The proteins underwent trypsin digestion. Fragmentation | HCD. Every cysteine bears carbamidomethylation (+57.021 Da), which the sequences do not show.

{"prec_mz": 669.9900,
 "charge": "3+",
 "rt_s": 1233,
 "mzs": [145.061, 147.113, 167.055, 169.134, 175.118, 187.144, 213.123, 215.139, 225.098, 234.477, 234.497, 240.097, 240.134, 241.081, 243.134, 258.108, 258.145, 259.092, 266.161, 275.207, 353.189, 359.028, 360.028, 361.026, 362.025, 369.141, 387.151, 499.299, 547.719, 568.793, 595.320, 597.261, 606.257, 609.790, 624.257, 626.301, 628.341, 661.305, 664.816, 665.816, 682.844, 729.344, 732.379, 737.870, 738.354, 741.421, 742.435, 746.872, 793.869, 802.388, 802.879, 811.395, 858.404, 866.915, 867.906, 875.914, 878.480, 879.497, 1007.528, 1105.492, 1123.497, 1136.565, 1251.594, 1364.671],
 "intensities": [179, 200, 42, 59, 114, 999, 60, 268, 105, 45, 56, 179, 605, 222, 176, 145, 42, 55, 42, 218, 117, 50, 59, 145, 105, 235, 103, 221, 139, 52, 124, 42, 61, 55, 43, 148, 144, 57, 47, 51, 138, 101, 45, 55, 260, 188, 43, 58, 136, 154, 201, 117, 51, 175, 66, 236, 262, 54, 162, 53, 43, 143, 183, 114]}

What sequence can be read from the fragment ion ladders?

The 3+ precursor ion, m/z 669.9900, has neutral mass 2006.948 Da.

y series, C-terminal residue first, counted from water plus a proton (19.018):
y1 147.113: +128.095 = K
y2 275.207: +128.094 = K
y4 499.299: +224.092 = tentatively H + S, order unknown
y5 628.341: +129.042 = E
y6 741.421: +113.080 = L/I
y7 878.480: +137.059 = H
y8 1007.528: +129.048 = E
y9 1136.565: +129.037 = E
y10 1251.594: +115.029 = D
y11 1364.671: +113.077 = L/I
Delta mass, final y ion to intact peptide (MH+): 643.28 = a gap of unknown composition

The b series goes from the N-terminus, and its starting value is a proton (1.007):
b ion 145.061: +144.054 = tentatively G + S, order unknown
b ion 258.145: +113.084 = L/I

Given the precursor mass, the b ion at 258.145 and the y ion at 1364.671 break bonds that are 386.15 apart: a gap of unknown composition

The steps fix {144.054}L{386.15}LDEEHLE{224.092}KK, where a mass stands for residues that they leave open. Mass does not tell L from I, so L stands for either.

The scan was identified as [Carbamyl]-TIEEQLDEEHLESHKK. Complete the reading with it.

Gap 144.054 -> [Carbamyl]-T (144.053)
Gap 386.15 -> EEQ (386.144)
Gap 224.092 -> SH (224.091)
Its calculated mass is 2006.955 Da, and the precursor gives 2006.948.

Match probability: 99%
Interpreted peaks:
y1	147.113
y2	275.207
y4	499.299
y5	628.341
y6	741.421
y7	878.480
y8	1007.528
y9	1136.565
y9²⁺	568.793
y10	1251.594
y10²⁺	626.301
y11	1364.671
y11²⁺	682.844
y12²⁺	746.872
y13²⁺	811.395
y14²⁺	875.914
b1	145.061
b2	258.145
y12-H2O²⁺	737.870
y12-NH3²⁺	738.354
y13-H2O²⁺	802.388
y13-NH3²⁺	802.879
y14-H2O²⁺	866.915
b2-H2O	240.134
internal IE-CO	215.139
internal SH	225.098
internal EQ-H2O	240.097
internal EE-H2O	241.081
internal IE	243.134
internal EQ	258.108
internal EE	259.092
internal HK	266.161
internal EEQ-H2O	369.141
internal EEQ	387.151